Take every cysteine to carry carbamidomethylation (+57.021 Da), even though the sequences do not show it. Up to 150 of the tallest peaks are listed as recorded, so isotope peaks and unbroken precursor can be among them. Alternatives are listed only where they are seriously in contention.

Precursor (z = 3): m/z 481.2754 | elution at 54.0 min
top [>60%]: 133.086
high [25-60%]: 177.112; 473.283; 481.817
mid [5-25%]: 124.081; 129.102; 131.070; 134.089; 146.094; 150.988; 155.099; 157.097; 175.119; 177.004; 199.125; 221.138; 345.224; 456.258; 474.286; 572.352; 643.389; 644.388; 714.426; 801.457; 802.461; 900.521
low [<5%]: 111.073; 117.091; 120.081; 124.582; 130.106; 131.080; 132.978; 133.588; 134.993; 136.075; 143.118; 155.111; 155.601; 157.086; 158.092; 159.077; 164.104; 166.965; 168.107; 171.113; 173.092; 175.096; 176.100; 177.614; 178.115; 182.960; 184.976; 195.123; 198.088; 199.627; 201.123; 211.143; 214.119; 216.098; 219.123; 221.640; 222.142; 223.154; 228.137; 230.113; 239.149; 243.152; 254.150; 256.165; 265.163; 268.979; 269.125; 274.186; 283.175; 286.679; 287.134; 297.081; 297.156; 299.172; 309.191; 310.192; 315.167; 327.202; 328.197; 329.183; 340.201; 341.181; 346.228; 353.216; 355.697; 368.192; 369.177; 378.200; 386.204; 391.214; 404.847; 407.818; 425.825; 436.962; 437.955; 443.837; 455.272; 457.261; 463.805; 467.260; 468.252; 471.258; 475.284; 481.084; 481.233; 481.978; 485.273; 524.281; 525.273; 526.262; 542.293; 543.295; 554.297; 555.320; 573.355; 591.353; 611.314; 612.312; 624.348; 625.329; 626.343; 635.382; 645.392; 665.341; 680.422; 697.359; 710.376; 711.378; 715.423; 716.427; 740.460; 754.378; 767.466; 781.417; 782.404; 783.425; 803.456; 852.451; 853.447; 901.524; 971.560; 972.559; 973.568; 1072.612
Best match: GVVNTAVSAAVQAVR
Chance of being right: 0.99
PTMs: none | Chemical formula: C61H108N20O20 | Theoretical neutral mass: 1440.8049 Da | Intensity explained: 37% | Protein: Spermatid perinuclear RNA-binding protein (STRBP, Q96SI9) | Protein positions: 594-608 | Species: Homo sapiens
Fragment assignments:
175.119 y1+
274.186 y2+
345.224 y3+
473.283 y4+
572.352 y5+
286.679 y5++
643.389 y6+
714.426 y7+
801.457 y8+
900.521 y9+
971.560 y10+
1072.612 y11+
157.097 b2+
256.165 b3+
471.258 b5+
542.293 b6+
158.092 y1-NH3+
328.197 y3-NH3+
455.272 y4-H2O+
456.258 y4-NH3+
555.320 y5-NH3+
524.281 b6-H2O+
710.376 b8-H2O+
781.417 b9-H2O+
782.404 b9-NH3+
852.451 b10-H2O+
129.102 a2+
230.113 int(SAA)
269.125 int(NTA-H2O)
287.134 int(NTA)
297.156 int(VNT-H2O)
299.172 int(AVQ)
315.167 int(VNT)
329.183 int(AVSA)
386.204 int(VNTA)
130.106 a2+ isotope
346.228 y3+ isotope
457.261 y4-NH3+ isotope
474.286 y4+ isotope
543.295 b6+ isotope
573.355 y5+ isotope
644.388 y6+ isotope
645.392 y6+ 2nd isotope
715.423 y7+ isotope
716.427 y7+ 2nd isotope
802.461 y8+ isotope
853.447 b10-H2O+ isotope
901.524 y9+ isotope
972.559 y10+ isotope

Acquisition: Sample organism: Homo sapiens. Enzymatic digestion was performed using trypsin. Fragmentation mode: HCD.